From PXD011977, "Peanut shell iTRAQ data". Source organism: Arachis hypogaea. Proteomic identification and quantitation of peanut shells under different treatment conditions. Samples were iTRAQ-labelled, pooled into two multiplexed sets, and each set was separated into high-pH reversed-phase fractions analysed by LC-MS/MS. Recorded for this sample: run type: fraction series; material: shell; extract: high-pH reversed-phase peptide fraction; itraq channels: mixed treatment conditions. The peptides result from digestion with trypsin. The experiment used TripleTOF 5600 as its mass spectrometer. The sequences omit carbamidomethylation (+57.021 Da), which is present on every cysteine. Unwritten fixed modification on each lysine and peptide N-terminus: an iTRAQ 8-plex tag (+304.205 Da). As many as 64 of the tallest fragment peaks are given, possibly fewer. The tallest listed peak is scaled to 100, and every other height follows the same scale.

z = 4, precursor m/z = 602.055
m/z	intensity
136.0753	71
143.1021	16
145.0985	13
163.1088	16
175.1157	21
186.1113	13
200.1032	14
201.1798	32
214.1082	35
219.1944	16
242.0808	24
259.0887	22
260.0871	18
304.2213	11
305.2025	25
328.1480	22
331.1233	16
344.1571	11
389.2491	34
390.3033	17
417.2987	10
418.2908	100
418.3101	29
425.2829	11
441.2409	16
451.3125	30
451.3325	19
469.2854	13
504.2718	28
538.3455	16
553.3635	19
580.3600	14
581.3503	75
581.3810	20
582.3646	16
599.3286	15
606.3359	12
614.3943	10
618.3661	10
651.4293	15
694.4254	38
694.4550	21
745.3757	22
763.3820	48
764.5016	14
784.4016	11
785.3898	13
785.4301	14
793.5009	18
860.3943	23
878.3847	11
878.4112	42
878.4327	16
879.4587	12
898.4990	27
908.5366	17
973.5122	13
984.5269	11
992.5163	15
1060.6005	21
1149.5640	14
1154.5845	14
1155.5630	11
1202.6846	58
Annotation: 175.1157 y(1) | 389.2491 y(3) | 504.2718 y(4) | 763.3820 y(7) | 878.4112 y(8) | 1154.5845 y(10) | 418.2908 b(1) | 581.3503 b(2) | 694.4550 b(3) | 793.5009 b(4) | 908.5366 b(5) | 745.3757 y(7)-H2O | 860.3943 y(8)-H2O | 973.5122 y(9)-H2O | 390.3033 a(1) | 553.3635 a(2) | 260.0871 int. DSG | 331.1233 int. DSGA | 136.0753 imm Y
Sequence: IYLVDSGAQYLDGTTDITR
Estimated confidence: firm, 99%
Chemical formula: C99[13C]7H169N26[15N]O36 | Calculated monoisotopic mass: 2404.2429 Da | Share of listed intensity explained: 43% | Backbone bonds with an ion: 11 of 18 | Taxon: Arachis hypogaea | Precursor neutral mass: 2404.191 Da